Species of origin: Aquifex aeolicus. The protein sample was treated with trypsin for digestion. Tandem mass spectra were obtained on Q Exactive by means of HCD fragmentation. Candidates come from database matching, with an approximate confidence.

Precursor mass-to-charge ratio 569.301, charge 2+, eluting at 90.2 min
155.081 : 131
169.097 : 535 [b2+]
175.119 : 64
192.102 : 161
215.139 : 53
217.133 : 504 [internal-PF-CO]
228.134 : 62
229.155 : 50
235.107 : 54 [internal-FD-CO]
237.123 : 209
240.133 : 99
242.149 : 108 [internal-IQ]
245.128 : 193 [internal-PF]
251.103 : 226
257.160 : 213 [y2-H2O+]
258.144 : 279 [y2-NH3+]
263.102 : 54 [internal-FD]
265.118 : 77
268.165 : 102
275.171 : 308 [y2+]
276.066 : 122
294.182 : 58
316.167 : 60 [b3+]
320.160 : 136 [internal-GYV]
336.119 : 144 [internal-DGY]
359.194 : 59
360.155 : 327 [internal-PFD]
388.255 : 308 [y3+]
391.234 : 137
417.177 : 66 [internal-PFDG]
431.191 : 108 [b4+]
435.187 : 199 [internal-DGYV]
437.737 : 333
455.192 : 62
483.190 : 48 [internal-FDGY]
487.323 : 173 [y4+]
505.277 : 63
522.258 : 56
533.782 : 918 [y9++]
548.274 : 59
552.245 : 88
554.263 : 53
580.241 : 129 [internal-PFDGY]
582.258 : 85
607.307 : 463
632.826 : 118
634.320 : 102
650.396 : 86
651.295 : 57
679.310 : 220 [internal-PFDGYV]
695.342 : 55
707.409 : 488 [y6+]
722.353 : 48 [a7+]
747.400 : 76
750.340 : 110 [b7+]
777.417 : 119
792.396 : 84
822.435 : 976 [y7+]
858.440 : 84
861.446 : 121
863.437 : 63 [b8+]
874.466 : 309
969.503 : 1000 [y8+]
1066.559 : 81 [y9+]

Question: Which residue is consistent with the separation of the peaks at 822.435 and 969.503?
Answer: Here the gap is 147.068, a match for phenylalanine (F) with its residue mass of 147.068.

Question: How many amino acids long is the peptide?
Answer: 10 residues.

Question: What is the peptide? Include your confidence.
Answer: {"APFDGYVIQK": "confident, 99%"}

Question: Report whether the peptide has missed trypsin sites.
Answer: None.

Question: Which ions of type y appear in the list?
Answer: y2, y3, y4, y6, y7, y8 and y9.